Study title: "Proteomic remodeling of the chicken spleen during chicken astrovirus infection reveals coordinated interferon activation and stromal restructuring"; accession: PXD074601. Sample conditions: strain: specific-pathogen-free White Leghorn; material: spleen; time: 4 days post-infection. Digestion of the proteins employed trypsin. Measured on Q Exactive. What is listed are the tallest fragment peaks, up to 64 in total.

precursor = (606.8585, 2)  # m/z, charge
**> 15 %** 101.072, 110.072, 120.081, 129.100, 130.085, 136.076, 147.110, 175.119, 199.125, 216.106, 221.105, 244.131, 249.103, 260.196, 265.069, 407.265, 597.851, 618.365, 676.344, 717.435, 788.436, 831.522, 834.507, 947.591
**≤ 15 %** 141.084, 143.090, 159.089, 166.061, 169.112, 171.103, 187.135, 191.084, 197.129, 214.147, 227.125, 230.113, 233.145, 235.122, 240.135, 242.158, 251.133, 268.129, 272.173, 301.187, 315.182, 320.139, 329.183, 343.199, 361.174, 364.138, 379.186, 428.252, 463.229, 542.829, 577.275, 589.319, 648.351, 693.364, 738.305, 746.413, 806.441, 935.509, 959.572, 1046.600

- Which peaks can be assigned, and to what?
  147.110 [y(1) +K], 260.196 [y(2) +I], 407.265 [y(3) +F], 834.507 [y(7)], 947.591 [y(8) +L], 542.829 [y(9)²⁺ +H], 693.364 [b(6)], 806.441 [b(7) +I], 130.085 [y(1)-NH3], 463.229 [b(4)-NH3], 577.275 [b(5)-NH3], 676.344 [b(6)-NH3], 788.436 [b(7)-H2O], 935.509 [b(8)-H2O], 101.072 [a(1)], 597.851 [precursor-H2O²⁺], 329.183 [internal-LTN], 428.252 [internal-LTNV], 110.072 [imm H], 120.081 [imm F]

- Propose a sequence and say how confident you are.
  QHLTNVIFIK
Confidence in the match: 0.99